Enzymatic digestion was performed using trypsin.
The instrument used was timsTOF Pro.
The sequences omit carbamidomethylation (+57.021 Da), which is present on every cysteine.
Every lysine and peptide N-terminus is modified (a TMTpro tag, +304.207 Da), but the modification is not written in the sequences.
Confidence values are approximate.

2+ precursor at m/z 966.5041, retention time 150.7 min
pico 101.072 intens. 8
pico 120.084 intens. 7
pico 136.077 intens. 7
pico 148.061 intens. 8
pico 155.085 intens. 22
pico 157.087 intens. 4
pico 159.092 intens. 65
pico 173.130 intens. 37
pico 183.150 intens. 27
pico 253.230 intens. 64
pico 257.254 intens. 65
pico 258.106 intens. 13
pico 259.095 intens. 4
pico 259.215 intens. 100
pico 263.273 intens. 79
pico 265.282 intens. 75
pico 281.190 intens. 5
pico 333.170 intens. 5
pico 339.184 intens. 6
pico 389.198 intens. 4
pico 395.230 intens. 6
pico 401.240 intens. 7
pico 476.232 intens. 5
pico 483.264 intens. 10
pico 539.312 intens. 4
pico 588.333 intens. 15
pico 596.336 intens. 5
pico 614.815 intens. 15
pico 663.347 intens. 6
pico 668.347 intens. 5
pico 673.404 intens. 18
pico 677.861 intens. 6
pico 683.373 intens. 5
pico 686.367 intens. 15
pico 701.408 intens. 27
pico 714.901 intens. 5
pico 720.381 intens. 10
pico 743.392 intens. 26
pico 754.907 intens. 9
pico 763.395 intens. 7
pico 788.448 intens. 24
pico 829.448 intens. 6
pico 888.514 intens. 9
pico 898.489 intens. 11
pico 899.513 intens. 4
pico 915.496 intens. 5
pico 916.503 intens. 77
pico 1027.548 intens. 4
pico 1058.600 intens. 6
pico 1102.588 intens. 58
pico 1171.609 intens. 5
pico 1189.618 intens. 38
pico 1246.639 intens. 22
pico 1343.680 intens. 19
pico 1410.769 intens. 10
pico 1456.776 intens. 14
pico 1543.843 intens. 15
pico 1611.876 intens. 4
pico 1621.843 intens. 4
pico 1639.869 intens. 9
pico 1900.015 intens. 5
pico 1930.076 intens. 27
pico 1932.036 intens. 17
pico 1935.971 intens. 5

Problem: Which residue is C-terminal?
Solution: E = glutamate.

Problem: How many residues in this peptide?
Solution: A total of 15 residues.

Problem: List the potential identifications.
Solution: PADISQWSGPLSLQE
Assignment confidence: 0.99

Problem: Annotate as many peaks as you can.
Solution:
| m/z | ion |
|---|---|
| 916.503 | b6 |
| 159.092 | immonium W |
| 1102.588 | b7 |
| 1189.618 | b8 |
| 701.408 | b4 |
| 743.392 | y7 |
| 788.448 | b5 |
| 1246.639 | b9 |
| 1343.680 | b10 |
| 588.333 | b3 |
| 686.367 | y6 |
| 1456.776 | b11 |
| 258.106 | y2-18 |
| 898.489 | b6-18 |
| 888.514 | a6 |
| 1639.869 | b13-17 |
| 148.061 | y1 |
| 101.072 | immonium Q |
| 476.232 | y4 |
| 1171.609 | b8-18 |
| 389.198 | y3 |
| 259.095 | y2-17 |

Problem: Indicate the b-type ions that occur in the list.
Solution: b3, b4, b5, b6, b7, b8, b9, b10 and b11.

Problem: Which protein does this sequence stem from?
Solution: Phosphatidylethanolamine-binding protein 1 (Pebp1, A0A8C2MPJ6), residues 2 to 16.